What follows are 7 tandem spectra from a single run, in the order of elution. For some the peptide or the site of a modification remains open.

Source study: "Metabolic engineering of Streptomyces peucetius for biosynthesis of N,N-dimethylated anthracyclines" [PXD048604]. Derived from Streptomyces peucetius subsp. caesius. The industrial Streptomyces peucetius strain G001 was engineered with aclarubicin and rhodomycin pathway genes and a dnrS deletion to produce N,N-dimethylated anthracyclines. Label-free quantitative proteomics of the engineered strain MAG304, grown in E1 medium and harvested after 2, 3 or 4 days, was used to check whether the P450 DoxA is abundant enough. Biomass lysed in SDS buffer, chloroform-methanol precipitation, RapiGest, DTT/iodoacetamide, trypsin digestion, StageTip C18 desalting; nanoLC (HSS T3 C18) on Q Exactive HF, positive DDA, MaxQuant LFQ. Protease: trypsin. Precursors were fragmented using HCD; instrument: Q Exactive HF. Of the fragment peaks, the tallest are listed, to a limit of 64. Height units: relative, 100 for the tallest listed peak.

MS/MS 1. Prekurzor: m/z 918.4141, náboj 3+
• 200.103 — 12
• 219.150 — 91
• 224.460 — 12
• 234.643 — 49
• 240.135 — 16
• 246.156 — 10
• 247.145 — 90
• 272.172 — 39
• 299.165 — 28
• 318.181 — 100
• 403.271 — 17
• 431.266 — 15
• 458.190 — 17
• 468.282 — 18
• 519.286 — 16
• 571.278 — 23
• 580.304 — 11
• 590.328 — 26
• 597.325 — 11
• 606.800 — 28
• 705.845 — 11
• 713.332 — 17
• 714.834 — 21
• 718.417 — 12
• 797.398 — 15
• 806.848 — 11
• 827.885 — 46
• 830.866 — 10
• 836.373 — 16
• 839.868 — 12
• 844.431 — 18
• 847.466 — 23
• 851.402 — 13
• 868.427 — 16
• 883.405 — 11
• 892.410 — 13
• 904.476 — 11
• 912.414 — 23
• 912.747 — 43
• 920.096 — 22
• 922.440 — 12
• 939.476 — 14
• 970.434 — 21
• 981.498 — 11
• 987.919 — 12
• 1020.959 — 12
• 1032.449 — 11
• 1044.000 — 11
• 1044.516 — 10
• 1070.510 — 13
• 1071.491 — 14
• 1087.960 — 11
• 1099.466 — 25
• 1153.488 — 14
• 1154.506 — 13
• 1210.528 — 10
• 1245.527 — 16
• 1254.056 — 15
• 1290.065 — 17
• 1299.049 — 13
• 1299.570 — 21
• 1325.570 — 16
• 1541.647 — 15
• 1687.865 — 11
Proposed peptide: FVALMEAGEEPESEAAMAAAEEHRR with a sodium ion in place of a proton (+21.982 Da); the site is not settled
Confidence in the match: high, 90%
Peaks accounted for:
• 200.103 — 12 <unknown>
• 219.150 — 91 <a2>
• 224.460 — 12 <unknown>
• 234.643 — 49 <y3++>
• 240.135 — 16 <unknown>
• 246.156 — 10 <unknown>
• 247.145 — 90 <b2>
• 272.172 — 39 <unknown>
• 299.165 — 28 <y4++>
• 318.181 — 100 <b3>
• 403.271 — 17 <a4>
• 431.266 — 15 <b4>
• 458.190 — 17 <unknown>
• 468.282 — 18 <y3>
• 519.286 — 16 <unknown>
• 571.278 — 23 <y10++>
• 580.304 — 11 <unknown>
• 590.328 — 26 <unknown>
• 597.325 — 11 <y4>
• 606.800 — 28 <y11++>
• 705.845 — 11 <unknown>
• 713.332 — 17 <b6>
• 714.834 — 21 <y13++>
• 718.417 — 12 <unknown>
• 797.398 — 15 <y6>
• 806.848 — 11 <unknown>
• 827.885 — 46 <y15++>
• 830.866 — 10 <unknown>
• 836.373 — 16 <y23+++>
• 839.868 — 12 <unknown>
• 844.431 — 18 <unknown>
• 847.466 — 23 <unknown>
• 851.402 — 13 <unknown>
• 868.427 — 16 <unknown>
• 883.405 — 11 <y16-H2O++>
• 892.410 — 13 <y16++>
• 904.476 — 11 <unknown>
• 912.414 — 23 <precursor-H2O+++>
• 912.747 — 43 <precursor-NH3+++>
• 920.096 — 22 <unknown>
• 922.440 — 12 <unknown>
• 939.476 — 14 <y8>
• 970.434 — 21 <b9>
• 981.498 — 11 <unknown>
• 987.919 — 12 <unknown>
• 1020.959 — 12 <y19++>
• 1032.449 — 11 <unknown>
• 1044.000 — 11 <unknown>
• 1044.516 — 10 <unknown>
• 1070.510 — 13 <y9>
• 1071.491 — 14 <unknown>
• 1087.960 — 11 <y20-NH3++>
• 1099.466 — 25 <b10>
• 1153.488 — 14 <y21-NH3++>
• 1154.506 — 13 <unknown>
• 1210.528 — 10 <unknown>
• 1245.527 — 16 <y23-NH3++>
• 1254.056 — 15 <y23++>
• 1290.065 — 17 <b24++>
• 1299.049 — 13 <unknown>
• 1299.570 — 21 <unknown>
• 1325.570 — 16 <b12>
• 1541.647 — 15 <b14>
• 1687.865 — 11 <unknown>

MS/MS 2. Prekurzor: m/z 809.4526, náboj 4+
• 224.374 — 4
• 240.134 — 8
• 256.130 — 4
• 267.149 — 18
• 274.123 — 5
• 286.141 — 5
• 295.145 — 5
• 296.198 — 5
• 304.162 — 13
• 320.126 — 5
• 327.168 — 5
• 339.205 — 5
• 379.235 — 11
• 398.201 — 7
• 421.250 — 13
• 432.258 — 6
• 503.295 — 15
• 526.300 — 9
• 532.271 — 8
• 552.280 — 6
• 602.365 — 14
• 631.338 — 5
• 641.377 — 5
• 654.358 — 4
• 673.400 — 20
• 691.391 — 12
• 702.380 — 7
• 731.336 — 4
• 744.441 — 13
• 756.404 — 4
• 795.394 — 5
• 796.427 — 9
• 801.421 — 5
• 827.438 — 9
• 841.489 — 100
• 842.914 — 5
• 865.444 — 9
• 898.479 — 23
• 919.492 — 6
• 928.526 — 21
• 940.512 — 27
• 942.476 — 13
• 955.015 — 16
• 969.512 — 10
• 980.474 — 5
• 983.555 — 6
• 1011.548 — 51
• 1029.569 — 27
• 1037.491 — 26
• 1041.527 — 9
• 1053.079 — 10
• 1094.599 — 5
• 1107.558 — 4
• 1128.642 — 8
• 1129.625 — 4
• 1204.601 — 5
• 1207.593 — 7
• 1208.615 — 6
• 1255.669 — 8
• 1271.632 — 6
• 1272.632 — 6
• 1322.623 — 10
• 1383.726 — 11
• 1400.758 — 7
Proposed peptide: LVEERDVVAPFGAKPASAAPVVTSPAAVASAVR with an M+2 precursor
Confidence in the match: very high, 99%
Modifications: none | Intensity explained: 58% | Bonds covered: 15 of 32
Peaks accounted for:
• 224.374 — 4 <unknown>
• 240.134 — 8 <int AAP>
• 256.130 — 4 <int PAS>
• 267.149 — 18 <unknown>
• 274.123 — 5 <unknown>
• 286.141 — 5 <int TSP>
• 295.145 — 5 <unknown>
• 296.198 — 5 <int PVV>
• 304.162 — 13 <unknown>
• 320.126 — 5 <unknown>
• 327.168 — 5 <int PASA>
• 339.205 — 5 <int AAPV>
• 379.235 — 11 <unknown>
• 398.201 — 7 <unknown>
• 421.250 — 13 <y9++>
• 432.258 — 6 <y4>
• 503.295 — 15 <y5>
• 526.300 — 9 <unknown>
• 532.271 — 8 <unknown>
• 552.280 — 6 <unknown>
• 602.365 — 14 <y6>
• 631.338 — 5 <unknown>
• 641.377 — 5 <unknown>
• 654.358 — 4 <unknown>
• 673.400 — 20 <y7>
• 691.391 — 12 <unknown>
• 702.380 — 7 <b21+++>
• 731.336 — 4 <unknown>
• 744.441 — 13 <y8>
• 756.404 — 4 <unknown>
• 795.394 — 5 <unknown>
• 796.427 — 9 <b15-NH3++>
• 801.421 — 5 <unknown>
• 827.438 — 9 <unknown>
• 841.489 — 100 <y9>
• 842.914 — 5 <unknown>
• 865.444 — 9 <unknown>
• 898.479 — 23 <unknown>
• 919.492 — 6 <b18++>
• 928.526 — 21 <y10>
• 940.512 — 27 <b8>
• 942.476 — 13 <unknown>
• 955.015 — 16 <b19++>
• 969.512 — 10 <unknown>
• 980.474 — 5 <unknown>
• 983.555 — 6 <a9>
• 1011.548 — 51 <b9>
• 1029.569 — 27 <y11>
• 1037.491 — 26 <unknown>
• 1041.527 — 9 <unknown>
• 1053.079 — 10 <b21++>
• 1094.599 — 5 <unknown>
• 1107.558 — 4 <unknown>
• 1128.642 — 8 <y12>
• 1129.625 — 4 <unknown>
• 1204.601 — 5 <unknown>
• 1207.593 — 7 <unknown>
• 1208.615 — 6 <unknown>
• 1255.669 — 8 <b11>
• 1271.632 — 6 <unknown>
• 1272.632 — 6 <unknown>
• 1322.623 — 10 <unknown>
• 1383.726 — 11 <b13>
• 1400.758 — 7 <unknown>

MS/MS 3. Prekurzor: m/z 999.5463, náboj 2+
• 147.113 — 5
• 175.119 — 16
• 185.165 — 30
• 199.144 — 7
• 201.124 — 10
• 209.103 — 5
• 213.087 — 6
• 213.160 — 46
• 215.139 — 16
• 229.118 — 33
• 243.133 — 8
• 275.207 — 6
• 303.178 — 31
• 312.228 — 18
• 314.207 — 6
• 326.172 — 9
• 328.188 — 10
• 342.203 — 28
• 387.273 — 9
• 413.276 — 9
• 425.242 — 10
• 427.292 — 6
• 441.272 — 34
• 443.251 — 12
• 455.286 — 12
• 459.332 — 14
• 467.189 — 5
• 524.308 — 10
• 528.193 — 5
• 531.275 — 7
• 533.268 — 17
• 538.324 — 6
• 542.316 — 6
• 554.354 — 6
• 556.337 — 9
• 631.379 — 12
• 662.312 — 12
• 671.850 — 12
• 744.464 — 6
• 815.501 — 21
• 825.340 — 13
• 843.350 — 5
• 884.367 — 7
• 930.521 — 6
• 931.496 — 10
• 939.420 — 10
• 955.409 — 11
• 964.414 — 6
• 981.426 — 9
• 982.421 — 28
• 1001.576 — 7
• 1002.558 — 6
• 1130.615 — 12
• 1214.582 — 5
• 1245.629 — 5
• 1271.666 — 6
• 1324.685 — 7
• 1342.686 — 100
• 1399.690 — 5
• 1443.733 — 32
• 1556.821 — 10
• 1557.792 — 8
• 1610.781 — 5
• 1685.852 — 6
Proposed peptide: LVVELTPDEADALGDALKK with an M+1 precursor
Confidence in the match: very high, 99%
Modifications: none | Intensity explained: 64% | Bonds covered: 15 of 18
Peaks accounted for:
• 147.113 — 5 <y1>
• 175.119 — 16 <unknown>
• 185.165 — 30 <a2>
• 199.144 — 7 <int VV>
• 201.124 — 10 <int VE-CO>
• 209.103 — 5 <unknown>
• 213.087 — 6 <int PD>
• 213.160 — 46 <b2>
• 215.139 — 16 <int LT>
• 229.118 — 33 <int VE>
• 243.133 — 8 <int EL>
• 275.207 — 6 <y2>
• 303.178 — 31 <unknown>
• 312.228 — 18 <b3>
• 314.207 — 6 <unknown>
• 326.172 — 9 <unknown>
• 328.188 — 10 <int VVE>
• 342.203 — 28 <int VEL>
• 387.273 — 9 <unknown>
• 413.276 — 9 <a4>
• 425.242 — 10 <unknown>
• 427.292 — 6 <unknown>
• 441.272 — 34 <b4>
• 443.251 — 12 <int VELT>
• 455.286 — 12 <unknown>
• 459.332 — 14 <y4>
• 467.189 — 5 <unknown>
• 524.308 — 10 <unknown>
• 528.193 — 5 <int PDEAD>
• 531.275 — 7 <unknown>
• 533.268 — 17 <unknown>
• 538.324 — 6 <unknown>
• 542.316 — 6 <unknown>
• 554.354 — 6 <b5>
• 556.337 — 9 <y5-H2O>
• 631.379 — 12 <y6>
• 662.312 — 12 <unknown>
• 671.850 — 12 <y13++>
• 744.464 — 6 <y7>
• 815.501 — 21 <y8>
• 825.340 — 13 <unknown>
• 843.350 — 5 <unknown>
• 884.367 — 7 <unknown>
• 930.521 — 6 <y9>
• 931.496 — 10 <unknown>
• 939.420 — 10 <unknown>
• 955.409 — 11 <unknown>
• 964.414 — 6 <unknown>
• 981.426 — 9 <unknown>
• 982.421 — 28 <unknown>
• 1001.576 — 7 <y10>
• 1002.558 — 6 <unknown>
• 1130.615 — 12 <y11>
• 1214.582 — 5 <unknown>
• 1245.629 — 5 <y12>
• 1271.666 — 6 <unknown>
• 1324.685 — 7 <y13-H2O>
• 1342.686 — 100 <y13>
• 1399.690 — 5 <unknown>
• 1443.733 — 32 <y14>
• 1556.821 — 10 <y15>
• 1557.792 — 8 <unknown>
• 1610.781 — 5 <unknown>
• 1685.852 — 6 <y16>

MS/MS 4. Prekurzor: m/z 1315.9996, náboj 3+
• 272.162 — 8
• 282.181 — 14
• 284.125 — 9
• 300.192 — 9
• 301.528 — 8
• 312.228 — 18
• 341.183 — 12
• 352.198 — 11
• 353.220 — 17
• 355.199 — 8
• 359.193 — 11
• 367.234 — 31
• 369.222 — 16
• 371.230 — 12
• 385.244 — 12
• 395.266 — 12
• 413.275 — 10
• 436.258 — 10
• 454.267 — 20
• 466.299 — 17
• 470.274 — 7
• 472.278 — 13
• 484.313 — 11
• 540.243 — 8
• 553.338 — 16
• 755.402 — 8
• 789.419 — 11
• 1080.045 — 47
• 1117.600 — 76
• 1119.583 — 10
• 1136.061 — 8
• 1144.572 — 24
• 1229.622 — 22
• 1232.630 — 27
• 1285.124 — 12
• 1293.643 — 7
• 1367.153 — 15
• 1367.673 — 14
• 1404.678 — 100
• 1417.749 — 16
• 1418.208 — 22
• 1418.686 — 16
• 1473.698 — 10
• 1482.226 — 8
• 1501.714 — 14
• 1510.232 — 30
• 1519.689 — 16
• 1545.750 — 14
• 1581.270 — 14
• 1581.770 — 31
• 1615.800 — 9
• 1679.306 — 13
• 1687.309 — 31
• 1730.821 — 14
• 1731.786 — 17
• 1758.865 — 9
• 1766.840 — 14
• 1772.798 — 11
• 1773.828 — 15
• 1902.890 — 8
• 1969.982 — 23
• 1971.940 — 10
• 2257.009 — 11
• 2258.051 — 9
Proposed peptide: IVVTASPDAAGQTFQGIEPTATIRN(deam)GDDGSAIATFTPPR with an M+2 precursor
Confidence in the match: high, 90%
Modifications: deamidation on N25 | Intensity explained: 65% | Bonds covered: 19 of 38
Peaks accounted for:
• 272.162 — 8 <int VTA>
• 282.181 — 14 <int VVT-H2O>
• 284.125 — 9 <int PDA>
• 300.192 — 9 <int VVT>
• 301.528 — 8 <unknown>
• 312.228 — 18 <b3>
• 341.183 — 12 <unknown>
• 352.198 — 11 <y3-NH3>
• 353.220 — 17 <unknown>
• 355.199 — 8 <unknown>
• 359.193 — 11 <int VTAS>
• 367.234 — 31 <unknown>
• 369.222 — 16 <y3>
• 371.230 — 12 <int VVTA>
• 385.244 — 12 <unknown>
• 395.266 — 12 <b4-H2O>
• 413.275 — 10 <b4>
• 436.258 — 10 <unknown>
• 454.267 — 20 <unknown>
• 466.299 — 17 <b5-H2O>
• 470.274 — 7 <y4>
• 472.278 — 13 <unknown>
• 484.313 — 11 <b5>
• 540.243 — 8 <int PDAAGQ>
• 553.338 — 16 <b6-H2O>
• 755.402 — 8 <unknown>
• 789.419 — 11 <y7>
• 1080.045 — 47 <y21++>
• 1117.600 — 76 <y11>
• 1119.583 — 10 <unknown>
• 1136.061 — 8 <y22-NH3++>
• 1144.572 — 24 <y22++>
• 1229.622 — 22 <y24++>
• 1232.630 — 27 <y12>
• 1285.124 — 12 <y25-NH3++>
• 1293.643 — 7 <y25++>
• 1367.153 — 15 <y26++>
• 1367.673 — 14 <unknown>
• 1404.678 — 100 <y14>
• 1417.749 — 16 <unknown>
• 1418.208 — 22 <unknown>
• 1418.686 — 16 <unknown>
• 1473.698 — 10 <unknown>
• 1482.226 — 8 <unknown>
• 1501.714 — 14 <y15-H2O>
• 1510.232 — 30 <y29++>
• 1519.689 — 16 <y15>
• 1545.750 — 14 <y30++>
• 1581.270 — 14 <y31++>
• 1581.770 — 31 <y31++ M+1>
• 1615.800 — 9 <unknown>
• 1679.306 — 13 <unknown>
• 1687.309 — 31 <y33++>
• 1730.821 — 14 <y34++>
• 1731.786 — 17 <unknown>
• 1758.865 — 9 <unknown>
• 1766.840 — 14 <unknown>
• 1772.798 — 11 <unknown>
• 1773.828 — 15 <unknown>
• 1902.890 — 8 <unknown>
• 1969.982 — 23 <unknown>
• 1971.940 — 10 <unknown>
• 2257.009 — 11 <unknown>
• 2258.051 — 9 <unknown>

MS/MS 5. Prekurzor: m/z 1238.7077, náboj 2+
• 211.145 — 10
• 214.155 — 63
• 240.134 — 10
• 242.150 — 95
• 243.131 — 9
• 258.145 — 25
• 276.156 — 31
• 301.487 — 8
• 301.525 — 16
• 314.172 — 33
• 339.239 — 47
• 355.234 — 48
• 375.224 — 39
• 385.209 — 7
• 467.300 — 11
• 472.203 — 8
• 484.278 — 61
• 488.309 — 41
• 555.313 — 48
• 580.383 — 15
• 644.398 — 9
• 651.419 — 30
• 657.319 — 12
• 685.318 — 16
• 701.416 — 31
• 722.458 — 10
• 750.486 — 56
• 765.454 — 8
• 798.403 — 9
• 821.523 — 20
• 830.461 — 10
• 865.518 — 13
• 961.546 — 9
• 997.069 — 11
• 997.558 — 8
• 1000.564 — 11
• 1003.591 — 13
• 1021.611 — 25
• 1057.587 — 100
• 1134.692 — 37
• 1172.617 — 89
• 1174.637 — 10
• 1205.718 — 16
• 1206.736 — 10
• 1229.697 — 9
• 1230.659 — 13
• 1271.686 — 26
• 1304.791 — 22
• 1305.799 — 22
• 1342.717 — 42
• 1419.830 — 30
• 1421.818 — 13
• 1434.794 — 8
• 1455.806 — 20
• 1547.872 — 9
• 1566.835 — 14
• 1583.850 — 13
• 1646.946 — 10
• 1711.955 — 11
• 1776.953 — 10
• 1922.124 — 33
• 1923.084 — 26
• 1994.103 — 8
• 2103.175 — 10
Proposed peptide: not identified

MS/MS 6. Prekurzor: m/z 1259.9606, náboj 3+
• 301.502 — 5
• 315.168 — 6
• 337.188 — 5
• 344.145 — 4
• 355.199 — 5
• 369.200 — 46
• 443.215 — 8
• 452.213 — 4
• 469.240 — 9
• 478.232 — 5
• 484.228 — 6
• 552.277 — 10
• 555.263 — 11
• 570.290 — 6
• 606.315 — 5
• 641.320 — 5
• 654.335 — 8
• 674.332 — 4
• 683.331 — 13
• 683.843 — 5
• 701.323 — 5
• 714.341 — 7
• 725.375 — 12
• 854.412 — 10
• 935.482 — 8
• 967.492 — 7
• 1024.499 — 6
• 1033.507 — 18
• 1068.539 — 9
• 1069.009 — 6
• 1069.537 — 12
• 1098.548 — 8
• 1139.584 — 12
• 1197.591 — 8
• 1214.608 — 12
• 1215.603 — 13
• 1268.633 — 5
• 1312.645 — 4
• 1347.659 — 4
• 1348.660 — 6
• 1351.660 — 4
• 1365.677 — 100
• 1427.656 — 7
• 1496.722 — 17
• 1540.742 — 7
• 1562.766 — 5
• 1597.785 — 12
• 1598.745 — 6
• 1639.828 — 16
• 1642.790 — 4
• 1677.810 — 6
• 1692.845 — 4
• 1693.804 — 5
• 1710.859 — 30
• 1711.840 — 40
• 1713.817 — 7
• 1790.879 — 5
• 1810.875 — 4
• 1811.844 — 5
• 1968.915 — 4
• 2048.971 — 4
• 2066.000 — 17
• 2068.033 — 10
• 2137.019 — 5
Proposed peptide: DKAYKDTLYVDDLVAPGTVNTMPEATLEAVADHGR with an M+2 precursor
Confidence in the match: very high, 99%
Modifications: none | Intensity explained: 83% | Bonds covered: 26 of 34
Peaks accounted for:
• 301.502 — 5 <unknown>
• 315.168 — 6 <b3>
• 337.188 — 5 <unknown>
• 344.145 — 4 <int DDL>
• 355.199 — 5 <int PGTV>
• 369.200 — 46 <y3>
• 443.215 — 8 <int VDDL>
• 452.213 — 4 <unknown>
• 469.240 — 9 <int PGTVN>
• 478.232 — 5 <b4>
• 484.228 — 6 <y4>
• 552.277 — 10 <unknown>
• 555.263 — 11 <y5>
• 570.290 — 6 <y11++>
• 606.315 — 5 <b5>
• 641.320 — 5 <unknown>
• 654.335 — 8 <y6>
• 674.332 — 4 <y13-H2O++>
• 683.331 — 13 <y13++>
• 683.843 — 5 <unknown>
• 701.323 — 5 <unknown>
• 714.341 — 7 <b12++>
• 725.375 — 12 <y7>
• 854.412 — 10 <y8>
• 935.482 — 8 <b8>
• 967.492 — 7 <y9>
• 1024.499 — 6 <b19-NH3++>
• 1033.507 — 18 <y20++>
• 1068.539 — 9 <y10>
• 1069.009 — 6 <y21++>
• 1069.537 — 12 <y10 M+1>
• 1098.548 — 8 <b9>
• 1139.584 — 12 <y11>
• 1197.591 — 8 <b22-NH3++>
• 1214.608 — 12 <unknown>
• 1215.603 — 13 <unknown>
• 1268.633 — 5 <y12>
• 1312.645 — 4 <b11>
• 1347.659 — 4 <y13-H2O>
• 1348.660 — 6 <y13-NH3>
• 1351.660 — 4 <unknown>
• 1365.677 — 100 <y13>
• 1427.656 — 7 <b12>
• 1496.722 — 17 <y14>
• 1540.742 — 7 <b13>
• 1562.766 — 5 <unknown>
• 1597.785 — 12 <y15>
• 1598.745 — 6 <unknown>
• 1639.828 — 16 <b14>
• 1642.790 — 4 <unknown>
• 1677.810 — 6 <unknown>
• 1692.845 — 4 <b15-H2O>
• 1693.804 — 5 <b15-NH3>
• 1710.859 — 30 <b15>
• 1711.840 — 40 <y16>
• 1713.817 — 7 <unknown>
• 1790.879 — 5 <b16-NH3>
• 1810.875 — 4 <y17>
• 1811.844 — 5 <unknown>
• 1968.915 — 4 <y19>
• 2048.971 — 4 <y20-NH3>
• 2066.000 — 17 <y20>
• 2068.033 — 10 <unknown>
• 2137.019 — 5 <y21>

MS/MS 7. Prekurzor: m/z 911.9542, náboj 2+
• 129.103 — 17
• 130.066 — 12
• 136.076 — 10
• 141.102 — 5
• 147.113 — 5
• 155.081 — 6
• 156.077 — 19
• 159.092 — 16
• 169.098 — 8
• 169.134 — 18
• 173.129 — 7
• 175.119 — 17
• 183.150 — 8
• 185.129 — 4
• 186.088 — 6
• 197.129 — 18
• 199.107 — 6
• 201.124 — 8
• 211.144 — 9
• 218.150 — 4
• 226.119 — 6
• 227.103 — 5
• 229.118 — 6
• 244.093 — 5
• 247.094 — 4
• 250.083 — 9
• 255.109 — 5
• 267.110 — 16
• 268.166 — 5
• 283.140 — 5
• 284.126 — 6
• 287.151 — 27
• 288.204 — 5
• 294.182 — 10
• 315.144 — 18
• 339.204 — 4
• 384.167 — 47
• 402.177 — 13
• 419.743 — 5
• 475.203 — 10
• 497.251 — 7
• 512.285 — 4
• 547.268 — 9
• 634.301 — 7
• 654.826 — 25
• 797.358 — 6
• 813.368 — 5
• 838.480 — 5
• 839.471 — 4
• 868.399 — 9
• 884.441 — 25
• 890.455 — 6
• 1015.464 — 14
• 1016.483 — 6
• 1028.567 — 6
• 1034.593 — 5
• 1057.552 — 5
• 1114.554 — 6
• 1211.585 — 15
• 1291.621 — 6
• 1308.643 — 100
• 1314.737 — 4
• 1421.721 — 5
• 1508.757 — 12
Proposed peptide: (cam)-AWSLPPVFAYSPGAM(ox)R
Confidence in the match: moderate, 70%
Peaks accounted for:
• 129.103 — 17 <unknown>
• 130.066 — 12 <unknown>
• 136.076 — 10 <Y immonium>
• 141.102 — 5 <unknown>
• 147.113 — 5 <unknown>
• 155.081 — 6 <int PG>
• 156.077 — 19 <unknown>
• 159.092 — 16 <W immonium>
• 169.098 — 8 <unknown>
• 169.134 — 18 <int PV-CO>
• 173.129 — 7 <int SL-CO>
• 175.119 — 17 <y1>
• 183.150 — 8 <int LP-CO>
• 185.129 — 4 <unknown>
• 186.088 — 6 <unknown>
• 197.129 — 18 <int PV>
• 199.107 — 6 <unknown>
• 201.124 — 8 <int SL>
• 211.144 — 9 <int LP>
• 218.150 — 4 <unknown>
• 226.119 — 6 <int PGA>
• 227.103 — 5 <unknown>
• 229.118 — 6 <unknown>
• 244.093 — 5 <unknown>
• 247.094 — 4 <unknown>
• 250.083 — 9 <unknown>
• 255.109 — 5 <unknown>
• 267.110 — 16 <unknown>
• 268.166 — 5 <unknown>
• 283.140 — 5 <unknown>
• 284.126 — 6 <unknown>
• 287.151 — 27 <a2>
• 288.204 — 5 <unknown>
• 294.182 — 10 <int PPV>
• 315.144 — 18 <b2>
• 339.204 — 4 <unknown>
• 384.167 — 47 <b3-H2O>
• 402.177 — 13 <b3>
• 419.743 — 5 <unknown>
• 475.203 — 10 <unknown>
• 497.251 — 7 <b4-H2O>
• 512.285 — 4 <int PPVFA>
• 547.268 — 9 <y5>
• 634.301 — 7 <y6>
• 654.826 — 25 <y12++>
• 797.358 — 6 <y7>
• 813.368 — 5 <unknown>
• 838.480 — 5 <unknown>
• 839.471 — 4 <unknown>
• 868.399 — 9 <y8>
• 884.441 — 25 <unknown>
• 890.455 — 6 <unknown>
• 1015.464 — 14 <y9>
• 1016.483 — 6 <unknown>
• 1028.567 — 6 <unknown>
• 1034.593 — 5 <unknown>
• 1057.552 — 5 <unknown>
• 1114.554 — 6 <y10>
• 1211.585 — 15 <y11>
• 1291.621 — 6 <y12-NH3>
• 1308.643 — 100 <y12>
• 1314.737 — 4 <unknown>
• 1421.721 — 5 <y13>
• 1508.757 — 12 <y14>